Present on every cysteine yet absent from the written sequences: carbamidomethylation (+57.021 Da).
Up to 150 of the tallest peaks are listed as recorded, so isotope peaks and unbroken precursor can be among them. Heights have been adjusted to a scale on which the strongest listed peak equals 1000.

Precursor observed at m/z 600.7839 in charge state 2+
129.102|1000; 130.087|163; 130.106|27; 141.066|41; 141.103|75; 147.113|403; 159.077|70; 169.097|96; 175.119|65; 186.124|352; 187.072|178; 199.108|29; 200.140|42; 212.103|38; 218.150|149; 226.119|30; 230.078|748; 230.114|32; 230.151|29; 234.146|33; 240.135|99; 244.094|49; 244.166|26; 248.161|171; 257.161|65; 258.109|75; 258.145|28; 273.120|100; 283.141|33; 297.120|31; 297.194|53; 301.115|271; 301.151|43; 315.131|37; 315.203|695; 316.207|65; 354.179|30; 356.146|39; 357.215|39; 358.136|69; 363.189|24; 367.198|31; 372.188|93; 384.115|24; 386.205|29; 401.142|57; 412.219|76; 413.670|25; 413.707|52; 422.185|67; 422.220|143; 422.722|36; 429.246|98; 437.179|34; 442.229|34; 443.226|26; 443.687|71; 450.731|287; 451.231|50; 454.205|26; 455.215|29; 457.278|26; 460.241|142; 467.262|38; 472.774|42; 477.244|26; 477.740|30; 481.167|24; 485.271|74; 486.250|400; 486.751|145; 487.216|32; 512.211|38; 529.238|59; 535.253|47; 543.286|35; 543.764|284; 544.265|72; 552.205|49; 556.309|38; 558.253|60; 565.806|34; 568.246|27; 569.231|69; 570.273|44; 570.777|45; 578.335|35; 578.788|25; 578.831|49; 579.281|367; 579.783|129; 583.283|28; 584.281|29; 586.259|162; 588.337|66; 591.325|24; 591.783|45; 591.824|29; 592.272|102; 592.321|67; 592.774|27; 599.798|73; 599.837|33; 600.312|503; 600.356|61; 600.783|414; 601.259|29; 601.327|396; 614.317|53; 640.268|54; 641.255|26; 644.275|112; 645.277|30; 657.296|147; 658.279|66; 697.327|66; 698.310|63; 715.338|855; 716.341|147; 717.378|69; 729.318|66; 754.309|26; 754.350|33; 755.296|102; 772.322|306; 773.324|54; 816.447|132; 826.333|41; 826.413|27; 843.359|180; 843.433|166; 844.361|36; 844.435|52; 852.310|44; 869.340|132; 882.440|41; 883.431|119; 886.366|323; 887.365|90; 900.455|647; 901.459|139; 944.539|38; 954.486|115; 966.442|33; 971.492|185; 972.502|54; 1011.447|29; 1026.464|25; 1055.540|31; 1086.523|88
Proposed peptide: [+43.0058]-ADAGKDGNNPAK (confidence 99%)
Modifications: carbamylation on the N-terminus | Formula: C47H77N17O20 | Explained intensity: 68% | Bond coverage: 10 of 11 | From protein: High mobility group nucleosome-binding domain-containing protein 4 (HMGN4, O00479) | Location: 60-71 | Measured neutral mass: 1199.553 Da | Stretches of unproven order: D6-G7
Explained peaks:
* 129.102 = y1-H2O
* 130.087 = y1-NH3
* 130.106 = y1-H2O M+1
* 141.103 = int PA-CO
* 147.113 = y1
* 159.077 = int DA-CO
* 169.097 = int PA
* 186.124 = int GK
* 187.072 = int DA
* 200.140 = y2-H2O
* 212.103 = int NP
* 218.150 = y2
* 230.078 = b2
* 244.094 = int DAG
* 257.161 = int AGK
* 273.120 = a3
* 283.141 = int NPA
* 297.194 = y3-H2O
* 301.115 = b3
* 301.151 = int GKD
* 315.203 = y3
* 316.207 = y3 M+1
* 358.136 = b4
* 372.188 = int DAGK
* 401.142 = int DGNN
* 412.219 = y4-NH3
* 413.707 = y8-NH3^2+
* 422.220 = y8^2+
* 422.722 = y8^2+ M+1
* 429.246 = y4
* 443.687 = b9^2+
* 450.731 = y9^2+
* 451.231 = y9^2+ M+1
* 477.244 = y10-H2O^2+
* 477.740 = y10-NH3^2+
* 486.250 = y10^2+
* 486.751 = y10^2+ M+1
* 535.253 = y11-NH3^2+
* 543.286 = y5
* 543.764 = y11^2+
* 544.265 = y11^2+ M+1
* 583.283 = y6-NH3
* 591.783 = precursor-H2O^2+
* 592.272 = precursor-NH3^2+
* 592.774 = precursor-NH3^2+ M+1
* 600.783 = precursor^2+
* 640.268 = b7-H2O
* 641.255 = b7-NH3
* 658.279 = b7
* 697.327 = y7-H2O
* 698.310 = y7-NH3
* 715.338 = y7
* 716.341 = y7 M+1
* 754.309 = b8-H2O
* 755.296 = b8-NH3
* 772.322 = b8
* 773.324 = b8 M+1
* 826.413 = y8-NH3
* 843.433 = y8
* 844.435 = y8 M+1
* 869.340 = b9-NH3
* 882.440 = y9-H2O
* 883.431 = y9-NH3
* 886.366 = b9
* 887.365 = b9 M+1
* 900.455 = y9
* 901.459 = y9 M+1
* 971.492 = y10
* 972.502 = y10 M+1
* 1086.523 = y11

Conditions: Sampled organism(s): Homo sapiens. Sample conditions: clinical group: histologically normal; time: adult; material: natural killer cells; extract: basic reversed-phase peptide fractionation; method: basic reversed-phase fractionation, LTQ Orbitrap Elite; fraction: 05. The proteins had been digested by trypsin. The peptide ions were fragmented by HCD.